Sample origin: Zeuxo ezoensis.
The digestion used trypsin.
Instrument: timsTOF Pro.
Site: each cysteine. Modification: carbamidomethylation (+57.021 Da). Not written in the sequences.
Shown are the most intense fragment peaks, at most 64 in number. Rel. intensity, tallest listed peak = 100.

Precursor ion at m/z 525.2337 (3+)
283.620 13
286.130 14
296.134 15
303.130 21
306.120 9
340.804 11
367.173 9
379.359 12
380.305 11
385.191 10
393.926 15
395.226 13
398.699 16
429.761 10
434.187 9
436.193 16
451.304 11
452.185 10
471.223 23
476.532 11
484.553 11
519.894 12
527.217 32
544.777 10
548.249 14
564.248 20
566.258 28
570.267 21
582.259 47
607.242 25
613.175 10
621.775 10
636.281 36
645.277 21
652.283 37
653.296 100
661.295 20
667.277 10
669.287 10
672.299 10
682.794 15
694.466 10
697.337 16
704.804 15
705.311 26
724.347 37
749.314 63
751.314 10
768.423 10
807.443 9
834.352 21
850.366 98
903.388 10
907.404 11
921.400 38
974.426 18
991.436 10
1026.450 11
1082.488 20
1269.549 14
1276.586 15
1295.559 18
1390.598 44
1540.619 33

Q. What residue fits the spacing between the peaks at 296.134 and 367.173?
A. The distance between the peaks is 71.039, which fits the residue mass of alanine (A), 71.037.

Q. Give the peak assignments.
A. 548.249 is y5, 749.314 is y7, 850.366 is y8, 921.400 is y9, 296.134 is b3, 367.173 is b4, 582.259 is b6, 653.296 is b7, 724.347 is b8, 1026.450 is b11, 661.295 is b14²⁺, 704.804 is b15²⁺, 903.388 is y9-H2O, 974.426 is y10-H2O, 436.193 is b5-H2O, 564.248 is b6-H2O, 636.281 is b7-NH3, 652.283 is b14-H2O²⁺, 1390.598 is b15-H2O, 303.130 is int(TNS), 705.311 is b15²⁺+i

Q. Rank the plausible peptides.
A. SHAASQAATNSHSASF (confidence 0.99)

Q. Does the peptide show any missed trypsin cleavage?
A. No.

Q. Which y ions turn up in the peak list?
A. y5, y7, y8 and y9.

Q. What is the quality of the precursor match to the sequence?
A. Calc. m/z 525.2378, error -7.9 ppm.

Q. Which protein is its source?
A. Fibroin 2A (A0A8K1SRZ6), residues 432 to 447.